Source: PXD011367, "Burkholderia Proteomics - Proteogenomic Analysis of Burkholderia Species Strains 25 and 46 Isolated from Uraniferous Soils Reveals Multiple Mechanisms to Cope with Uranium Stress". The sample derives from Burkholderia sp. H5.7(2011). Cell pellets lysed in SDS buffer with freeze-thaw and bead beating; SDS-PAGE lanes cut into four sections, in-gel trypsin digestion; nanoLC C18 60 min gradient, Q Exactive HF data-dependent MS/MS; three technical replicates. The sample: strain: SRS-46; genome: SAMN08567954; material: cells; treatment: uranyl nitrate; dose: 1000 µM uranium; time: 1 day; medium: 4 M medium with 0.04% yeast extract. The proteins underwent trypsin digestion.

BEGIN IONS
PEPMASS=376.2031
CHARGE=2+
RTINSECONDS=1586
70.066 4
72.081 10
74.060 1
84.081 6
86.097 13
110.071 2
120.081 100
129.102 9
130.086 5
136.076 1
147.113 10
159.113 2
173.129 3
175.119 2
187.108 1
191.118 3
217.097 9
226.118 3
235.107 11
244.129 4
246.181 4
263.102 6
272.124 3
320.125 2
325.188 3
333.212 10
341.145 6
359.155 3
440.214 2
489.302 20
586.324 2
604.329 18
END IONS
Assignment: FDGVSVK
ID confidence: 99%
PTMs: none; Monoisotopic mass: 750.3912 Da; Share of listed intensity explained: 83%; Backbone bonds with an ion: 6 of 6; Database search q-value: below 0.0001; Measured neutral mass: 750.392 Da
Annotation: 72.081 imm(V); 84.081 imm(K-NH3); 120.081 imm(F); 129.102 y1-H2O; 130.086 y1-NH3; 147.113 y1; 159.113 internal VS-CO; 187.108 internal VS; 226.118 internal GVS-H2O; 235.107 a2; 244.129 internal GVS; 246.181 y2; 263.102 b2; 272.124 internal DGV; 320.125 b3; 333.212 y3; 359.155 internal DGVS; 489.302 y5; 586.324 y6-H2O; 604.329 y6